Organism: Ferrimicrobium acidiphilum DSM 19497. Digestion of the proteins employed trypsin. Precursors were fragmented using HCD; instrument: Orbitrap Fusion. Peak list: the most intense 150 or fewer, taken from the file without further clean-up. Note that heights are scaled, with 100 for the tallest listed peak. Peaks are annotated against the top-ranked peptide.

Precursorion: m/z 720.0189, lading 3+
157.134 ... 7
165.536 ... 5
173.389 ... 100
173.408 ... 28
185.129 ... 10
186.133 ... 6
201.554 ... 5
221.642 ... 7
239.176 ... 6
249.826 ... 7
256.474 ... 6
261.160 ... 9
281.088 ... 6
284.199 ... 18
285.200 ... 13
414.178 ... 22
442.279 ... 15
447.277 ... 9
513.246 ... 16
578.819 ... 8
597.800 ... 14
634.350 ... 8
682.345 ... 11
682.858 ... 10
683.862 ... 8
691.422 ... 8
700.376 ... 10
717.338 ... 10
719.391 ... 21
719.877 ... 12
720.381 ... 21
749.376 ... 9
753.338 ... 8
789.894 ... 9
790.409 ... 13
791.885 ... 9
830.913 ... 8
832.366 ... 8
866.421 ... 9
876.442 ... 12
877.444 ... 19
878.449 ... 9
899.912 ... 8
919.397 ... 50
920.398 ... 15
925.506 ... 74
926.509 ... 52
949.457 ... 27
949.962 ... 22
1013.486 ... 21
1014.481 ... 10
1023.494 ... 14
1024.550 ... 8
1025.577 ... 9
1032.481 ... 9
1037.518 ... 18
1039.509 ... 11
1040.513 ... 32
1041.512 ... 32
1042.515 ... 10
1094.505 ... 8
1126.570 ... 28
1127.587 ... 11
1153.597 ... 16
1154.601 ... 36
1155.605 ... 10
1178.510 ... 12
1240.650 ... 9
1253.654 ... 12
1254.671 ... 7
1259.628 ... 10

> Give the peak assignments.
442.279 = y4, 221.642 = y4^2, 717.338 = y6, 832.366 = y7, 919.397 = y8, 1032.481 = y9, 791.885 = y13^2, 899.912 = y15^2, 949.457 = y16^2, 261.160 = b2, 1013.486 = b8, 1126.570 = b9, 920.398 = y8 13C, 949.962 = y16^2 13C, 1014.481 = b8 13C

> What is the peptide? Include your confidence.
IFVSEHWNLLSDC(cam)DPLGR
Conf.: 0.99

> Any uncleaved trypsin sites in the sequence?
Zero.